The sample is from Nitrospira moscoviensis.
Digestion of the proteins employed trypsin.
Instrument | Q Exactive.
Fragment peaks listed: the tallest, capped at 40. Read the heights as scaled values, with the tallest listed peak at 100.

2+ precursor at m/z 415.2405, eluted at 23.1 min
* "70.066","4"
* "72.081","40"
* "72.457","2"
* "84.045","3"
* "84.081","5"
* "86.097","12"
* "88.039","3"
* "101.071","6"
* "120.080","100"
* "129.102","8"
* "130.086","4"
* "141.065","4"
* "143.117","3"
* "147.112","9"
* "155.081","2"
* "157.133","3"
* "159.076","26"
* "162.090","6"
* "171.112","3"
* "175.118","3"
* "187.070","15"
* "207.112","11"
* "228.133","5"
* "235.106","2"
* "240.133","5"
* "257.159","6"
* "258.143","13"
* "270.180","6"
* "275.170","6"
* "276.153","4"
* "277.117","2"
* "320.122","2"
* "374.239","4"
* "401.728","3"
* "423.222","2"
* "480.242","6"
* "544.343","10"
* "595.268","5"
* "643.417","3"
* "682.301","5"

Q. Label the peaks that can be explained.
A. y1 +K at 147.11, y2 +Q at 275.17, y3 +V at 374.24, y5 +GL at 544.34, y6 +V at 643.42, b2 +DA at 187.07, y1-H2O at 129.10, y1-NH3 at 130.09, y2-H2O at 257.16, a1 at 88.04, a2 at 159.08, a3 at 258.14, int(AV-CO) at 143.12, int(AV) at 171.11, int(VQ) at 228.13, int(VGL) at 270.18, V immonium at 72.08, Q-NH3 immonium at 84.05, K-NH3 immonium at 84.08, L/I immonium at 86.10, Q immonium at 101.07

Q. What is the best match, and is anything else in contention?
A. DAVGLVQK
Match confidence: very high, 99%
Competing matches: none found

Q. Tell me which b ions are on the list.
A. b2.

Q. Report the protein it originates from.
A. Malonyl CoA-acyl carrier protein transacylase (fabD, A0A0K2G8B4), residues 109 to 116.